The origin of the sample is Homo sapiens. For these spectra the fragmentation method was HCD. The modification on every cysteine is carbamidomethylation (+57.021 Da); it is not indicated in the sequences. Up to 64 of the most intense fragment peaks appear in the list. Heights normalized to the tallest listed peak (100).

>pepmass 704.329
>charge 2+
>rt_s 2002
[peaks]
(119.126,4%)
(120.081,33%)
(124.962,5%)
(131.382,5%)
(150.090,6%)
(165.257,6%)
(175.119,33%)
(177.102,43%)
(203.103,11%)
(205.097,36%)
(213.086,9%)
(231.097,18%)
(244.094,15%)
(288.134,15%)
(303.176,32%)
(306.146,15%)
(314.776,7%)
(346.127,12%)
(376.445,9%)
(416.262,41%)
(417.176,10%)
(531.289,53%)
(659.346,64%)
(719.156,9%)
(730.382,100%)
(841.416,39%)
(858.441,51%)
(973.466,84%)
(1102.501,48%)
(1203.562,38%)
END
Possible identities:
- GFTEDQAQDIQR (99%)
Modifications: none
Calculated monoisotopic mass: 1406.6426 Da
Intensity explained: 94%
Protein: Fanconi anemia group G protein (FANCG, O15287)
Taxon: Homo sapiens
Precursor neutral mass: 1406.643 Da
Fragment ions: 730.382 y6; 973.466 y8; 659.346 y5; 531.289 y4; 858.441 y7; 1102.501 y9; 177.102 a2; 416.262 y3; 841.416 y7-NH3; 1203.562 y10; 205.097 b2; 175.119 y1; 120.081 imm. F; 303.176 y2; 231.097 internal TE; 306.146 b3; 244.094 internal DQ; 288.134 b3-H2O; 346.127 internal TED; 203.103 internal TE-CO; 417.176 b4-H2O; 213.086 internal TE-H2O